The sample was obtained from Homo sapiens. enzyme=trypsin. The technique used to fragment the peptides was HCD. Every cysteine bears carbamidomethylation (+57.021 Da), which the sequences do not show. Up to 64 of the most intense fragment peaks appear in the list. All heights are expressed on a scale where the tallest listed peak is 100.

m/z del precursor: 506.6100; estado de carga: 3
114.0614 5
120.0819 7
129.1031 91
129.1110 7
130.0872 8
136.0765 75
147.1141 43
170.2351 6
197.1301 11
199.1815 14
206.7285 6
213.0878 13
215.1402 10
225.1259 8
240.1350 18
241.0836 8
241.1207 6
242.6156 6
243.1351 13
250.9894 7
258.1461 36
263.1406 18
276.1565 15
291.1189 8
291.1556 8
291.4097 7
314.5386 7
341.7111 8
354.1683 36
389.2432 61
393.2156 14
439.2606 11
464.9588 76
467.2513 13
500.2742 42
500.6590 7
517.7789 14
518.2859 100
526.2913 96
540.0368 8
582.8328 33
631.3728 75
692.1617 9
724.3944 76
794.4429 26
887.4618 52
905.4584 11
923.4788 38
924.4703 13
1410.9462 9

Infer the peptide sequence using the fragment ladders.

The precursor appears at m/z 506.6100 with charge 3+; its neutral mass is 1516.808 Da.

y fragments, read from the C-terminus, starting with one water and one proton (19.018):
y1 147.1141: +128.0963 = K
y2 276.1565: +129.0424 = E
y3 389.2432: +113.0867 = L/I
y4 518.2859: +129.0427 = E
y5 631.3728: +113.0869 = L/I
y6 794.4429: +163.0701 = Y
y7 923.4788: +129.0359 = E
From the end of the y ladder to the whole peptide (MH+): 594.34 = a gap of unknown composition

Here is the b series, read from the N-terminus and starting from a proton (1.007):
b(n) 241.0836: +240.0763 = a gap of unknown composition
b(n) 354.1683: +113.0847 = L/I
b(n) 467.2513: +113.0830 = L/I
b(n) 724.3944: +257.1431 = a mass that would fit E + K, or R + T
b(n) 887.4618: +163.0674 = Y

b 467.2513 plus y 923.4788 differs from the neutral mass plus two protons by 128.09 = K

These singly charged ions give only part of the sequence: [240.0763]LLKEYLELEK. Read L as L or I.

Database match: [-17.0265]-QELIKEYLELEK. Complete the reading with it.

- [-17.0265]-QE: calculated 240.075, observed 240.0763
Total: 1516.802 Da calculated, 1516.808 Da from the precursor.

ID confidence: very strong
Peak annotations:
  147.1141 y1
  276.1565 y2
  389.2432 y3
  518.2859 y4
  631.3728 y5
  794.4429 y6
  923.4788 y7
  526.2913 y8++
  582.8328 y9++
  241.0836 b2
  354.1683 b3
  467.2513 b4
  724.3944 b6
  887.4618 b7
  129.1031 y1-H2O
  130.0872 y1-NH3
  258.1461 y2-H2O
  500.2742 y4-H2O
  905.4584 y7-H2O
  517.7789 y8-NH3++
  213.0878 a2
  439.2606 a4
  215.1402 internal EL-CO
  225.1259 internal EL-H2O
  243.1351 internal EL
  136.0765 imm. Y